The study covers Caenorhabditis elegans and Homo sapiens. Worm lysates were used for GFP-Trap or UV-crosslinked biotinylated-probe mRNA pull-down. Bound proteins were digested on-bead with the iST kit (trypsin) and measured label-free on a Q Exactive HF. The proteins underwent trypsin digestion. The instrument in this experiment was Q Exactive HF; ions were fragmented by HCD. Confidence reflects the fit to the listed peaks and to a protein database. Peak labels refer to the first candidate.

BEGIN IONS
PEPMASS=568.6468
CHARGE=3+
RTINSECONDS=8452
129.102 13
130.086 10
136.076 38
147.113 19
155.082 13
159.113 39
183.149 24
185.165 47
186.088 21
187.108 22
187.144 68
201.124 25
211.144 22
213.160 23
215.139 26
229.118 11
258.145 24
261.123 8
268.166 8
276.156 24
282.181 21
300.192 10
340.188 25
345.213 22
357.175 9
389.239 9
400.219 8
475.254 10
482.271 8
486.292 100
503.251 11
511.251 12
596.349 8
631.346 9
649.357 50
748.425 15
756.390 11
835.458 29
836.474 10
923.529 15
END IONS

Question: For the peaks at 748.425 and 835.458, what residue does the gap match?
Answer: Gap: 87.033 | Match: serine (S) | Residue mass: 87.032

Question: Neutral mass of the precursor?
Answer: Using (m/z − 1.00728) × 3, the mass is 1702.919 Da.

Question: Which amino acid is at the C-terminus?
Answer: Lysine (K).

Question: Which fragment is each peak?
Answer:
  147.113 y1+ +K
  276.156 y2+ +E
  389.239 y3+ +L
  486.292 y4+ +P
  649.357 y5+ +Y
  748.425 y6+ +V
  835.458 y7+ +S
  215.139 b2+ +TL
  400.219 b4+ +AN
  756.390 b8+
  129.102 y1-H2O+
  130.086 y1-NH3+
  258.145 y2-H2O+
  631.346 y5-H2O+
  268.166 b3-H2O+
  511.251 b6-NH3+
  187.144 a2+
  159.113 int. SV-CO
  183.149 int. PL-CO
  186.088 int. AN
  187.108 int. SV
  201.124 int. LS
  211.144 int. PL
  229.118 int. LD
  261.123 int. YP
  282.181 int. LSV-H2O
  300.192 int. LSV
  340.188 int. PLE
  357.175 int. AGLD
  503.251 int. YPLE
  136.076 Y immonium

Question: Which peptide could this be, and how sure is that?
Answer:
#1 TLANAGLDLSVYPLEK, 0.99

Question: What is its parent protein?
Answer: Vitellogenin-6 (vit-6, P18948, Caenorhabditis elegans), residues 542 to 557.